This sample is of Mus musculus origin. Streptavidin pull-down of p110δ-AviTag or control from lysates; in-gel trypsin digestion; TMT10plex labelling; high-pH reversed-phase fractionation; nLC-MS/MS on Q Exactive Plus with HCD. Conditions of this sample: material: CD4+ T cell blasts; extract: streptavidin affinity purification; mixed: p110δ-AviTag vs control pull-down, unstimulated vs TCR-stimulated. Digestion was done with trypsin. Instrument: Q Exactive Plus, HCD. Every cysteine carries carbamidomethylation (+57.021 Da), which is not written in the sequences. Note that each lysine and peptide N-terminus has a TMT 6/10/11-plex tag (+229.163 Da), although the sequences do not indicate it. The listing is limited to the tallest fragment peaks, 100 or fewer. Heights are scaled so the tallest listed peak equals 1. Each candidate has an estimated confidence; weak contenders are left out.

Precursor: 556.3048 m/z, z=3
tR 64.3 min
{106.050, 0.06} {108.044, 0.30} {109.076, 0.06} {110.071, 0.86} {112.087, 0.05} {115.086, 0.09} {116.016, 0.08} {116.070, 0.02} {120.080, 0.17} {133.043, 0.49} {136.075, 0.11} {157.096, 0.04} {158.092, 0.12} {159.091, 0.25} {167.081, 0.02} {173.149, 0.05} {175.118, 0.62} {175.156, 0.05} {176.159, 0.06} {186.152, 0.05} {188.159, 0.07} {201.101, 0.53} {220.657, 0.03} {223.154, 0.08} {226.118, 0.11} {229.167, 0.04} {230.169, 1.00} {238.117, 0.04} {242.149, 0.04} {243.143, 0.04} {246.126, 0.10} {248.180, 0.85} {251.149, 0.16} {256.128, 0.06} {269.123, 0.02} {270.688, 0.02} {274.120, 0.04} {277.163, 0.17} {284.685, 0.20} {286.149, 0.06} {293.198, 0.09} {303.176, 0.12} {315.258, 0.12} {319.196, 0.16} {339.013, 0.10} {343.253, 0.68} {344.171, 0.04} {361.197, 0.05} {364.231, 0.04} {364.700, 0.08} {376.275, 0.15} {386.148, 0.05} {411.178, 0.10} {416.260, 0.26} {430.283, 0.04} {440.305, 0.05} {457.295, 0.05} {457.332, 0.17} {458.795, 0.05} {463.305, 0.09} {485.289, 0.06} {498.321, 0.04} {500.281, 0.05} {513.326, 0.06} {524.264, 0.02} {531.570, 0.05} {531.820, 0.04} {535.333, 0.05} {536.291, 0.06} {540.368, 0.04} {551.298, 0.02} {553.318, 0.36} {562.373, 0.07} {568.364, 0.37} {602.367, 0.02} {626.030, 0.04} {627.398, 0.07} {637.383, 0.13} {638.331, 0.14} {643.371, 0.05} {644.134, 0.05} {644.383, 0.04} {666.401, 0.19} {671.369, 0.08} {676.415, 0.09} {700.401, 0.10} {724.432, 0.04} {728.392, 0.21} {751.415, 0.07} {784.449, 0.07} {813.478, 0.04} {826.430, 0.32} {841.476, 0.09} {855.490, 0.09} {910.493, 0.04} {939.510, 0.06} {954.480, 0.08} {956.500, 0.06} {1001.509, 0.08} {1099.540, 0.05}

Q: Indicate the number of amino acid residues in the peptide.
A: The peptide is 11 residues long.

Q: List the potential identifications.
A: LPQCLCIHLQR, probability 99%

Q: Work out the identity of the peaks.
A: 230.17: intact tag, 110.07: Imm-H, 343.25: b1, 175.12: y1, 133.04: Imm-C(cam), 568.36: b3, 553.32: y4, 826.43: y6, 416.26: y3, 728.39: b4, 666.40: y5, 277.16: y4++, 315.26: a1, 303.18: y2, 158.09: y1-NH3, 700.40: a4, 411.18: int(CIH), 841.48: b5, 1001.51: b6, 939.51: y7, 536.29: y4-NH3, 286.15: y2-NH3, 440.31: b2, 112.09: Imm-R-NH3, 1099.54: y8, 386.15: int(PQC), 813.48: a5, 540.37: a3, 364.23: int(IHL), 524.26: int(LCIH)